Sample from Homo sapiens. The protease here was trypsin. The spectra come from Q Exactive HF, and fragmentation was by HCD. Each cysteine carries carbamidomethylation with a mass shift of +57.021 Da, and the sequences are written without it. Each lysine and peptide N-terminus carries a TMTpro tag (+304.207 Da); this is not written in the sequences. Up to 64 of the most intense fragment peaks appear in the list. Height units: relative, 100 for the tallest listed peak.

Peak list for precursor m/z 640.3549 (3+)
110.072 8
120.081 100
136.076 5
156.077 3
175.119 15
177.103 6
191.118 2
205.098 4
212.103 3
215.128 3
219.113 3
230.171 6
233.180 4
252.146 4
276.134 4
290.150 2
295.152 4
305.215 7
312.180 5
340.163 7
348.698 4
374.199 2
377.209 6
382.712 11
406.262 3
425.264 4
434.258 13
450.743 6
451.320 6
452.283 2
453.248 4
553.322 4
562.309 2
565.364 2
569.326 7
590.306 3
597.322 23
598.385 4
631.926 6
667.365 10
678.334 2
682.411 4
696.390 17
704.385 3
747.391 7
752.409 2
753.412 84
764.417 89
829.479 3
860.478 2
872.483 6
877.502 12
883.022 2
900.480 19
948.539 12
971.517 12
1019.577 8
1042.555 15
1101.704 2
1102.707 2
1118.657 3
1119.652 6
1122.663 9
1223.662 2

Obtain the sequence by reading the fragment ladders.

Precursor (3+) at m/z 640.3549: neutral mass 1918.043 Da.

Beginning at water plus a proton (19.018), read the y ions from the C-terminus:
y1 175.119: +156.101 = R
y2 312.180: +137.061 = H
y3 425.264: +113.084 = L/I
y4 553.322: +128.058 = Q
y5 667.365: +114.043 = N
y6 764.417: +97.052 = P
y7 877.502: +113.085 = L/I
y8 948.539: +71.037 = A
y9 1019.577: +71.038 = A
y11 1223.662: +204.085 = a gap that could be F + G
The gap from the last y ion to the whole peptide (MH+) is 695.39, which corresponds to a gap that this step does not resolve

Reading the b ions from the N-terminus, with a proton (1.007) as the start:
b1 434.258: +433.251 = E with the terminal +304.21
b2 597.322: +163.064 = Y
b3 696.390: +99.068 = V
b4 753.412: +57.022 = G
b5 900.480: +147.068 = F
b6 971.517: +71.037 = A
b7 1042.555: +71.038 = A

The matched sequence, EYVGFAALPNQLHR, has a theoretical mass of 1918.039 Da. The steps do not tell L from I, so the letters chosen there are not shown by the ladders.

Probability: 99%
Peak identities:
ion	m/z
imm(F)	120.081
y6	764.417
b4	753.412
b2	597.322
b5	900.480
b3	696.390
b7	1042.555
y1	175.119
b1	434.258
y7	877.502
b6	971.517
y8	948.539
y6 2+	382.712
y5	667.365
imm(H)	110.072
y9	1019.577
a2	569.326
int PNQ	340.163
intact tag	305.215
y6-NH3	747.391
a5	872.483
int GF-CO	177.103
y2	312.180
imm(Y)	136.076
y4	553.322
int LPNQ	453.248
y2-NH3	295.152
int GF	205.098
int GFA	276.134
y3	425.264
int FA	219.113
a1	406.262
int PN	212.103
int PNQLH	590.306
int FAA	290.150
y7-NH3	860.478
y6-NH3 2+	374.199
y11	1223.662
int FA-CO	191.118